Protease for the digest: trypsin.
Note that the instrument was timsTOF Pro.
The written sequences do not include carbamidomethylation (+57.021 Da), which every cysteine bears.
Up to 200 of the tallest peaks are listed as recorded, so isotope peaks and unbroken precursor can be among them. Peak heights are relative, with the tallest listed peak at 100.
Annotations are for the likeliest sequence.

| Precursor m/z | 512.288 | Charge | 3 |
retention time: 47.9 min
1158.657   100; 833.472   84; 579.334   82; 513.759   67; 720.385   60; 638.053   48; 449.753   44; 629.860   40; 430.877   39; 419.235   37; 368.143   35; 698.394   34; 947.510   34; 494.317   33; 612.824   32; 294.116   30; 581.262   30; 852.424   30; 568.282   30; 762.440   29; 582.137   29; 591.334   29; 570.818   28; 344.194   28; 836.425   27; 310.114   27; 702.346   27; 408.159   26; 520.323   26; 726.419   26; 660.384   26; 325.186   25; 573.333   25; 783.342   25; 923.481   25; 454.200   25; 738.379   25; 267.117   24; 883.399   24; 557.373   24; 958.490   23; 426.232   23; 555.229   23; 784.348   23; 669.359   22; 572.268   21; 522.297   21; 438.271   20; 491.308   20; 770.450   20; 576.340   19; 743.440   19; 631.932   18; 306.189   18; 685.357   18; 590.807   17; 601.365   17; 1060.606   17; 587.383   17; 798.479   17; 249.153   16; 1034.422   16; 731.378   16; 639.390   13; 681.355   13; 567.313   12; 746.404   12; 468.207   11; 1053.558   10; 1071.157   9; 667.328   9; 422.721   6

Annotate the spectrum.
y7 833.472, y10^2 579.334, y6 720.385, y11^2 629.860, y8 947.510, y5 591.334, y10-17^2 570.818, TNK internal 344.194, PLN internal 325.186, y5-18 573.333, TPLN internal 426.232, y9-17^2 522.297, PLNI internal 438.271, b6-17 685.357, y9 1060.606, PLNIE internal 567.313

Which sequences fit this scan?
YLTPLNIETNKTK (0.99)

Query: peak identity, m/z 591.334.
The peak at m/z 591.334 comes from y5, that is, the last 5 residues (TNKTK), charge 1+.

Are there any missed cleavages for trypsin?
The missed-cleavage count is 1, with no cut after K11.

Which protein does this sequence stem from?
Small ribosomal subunit protein bS18 (rpsR, A5FE76), residues 18 to 30.

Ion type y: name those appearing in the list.
y5, y6, y7, y8, y9, y10 and y11.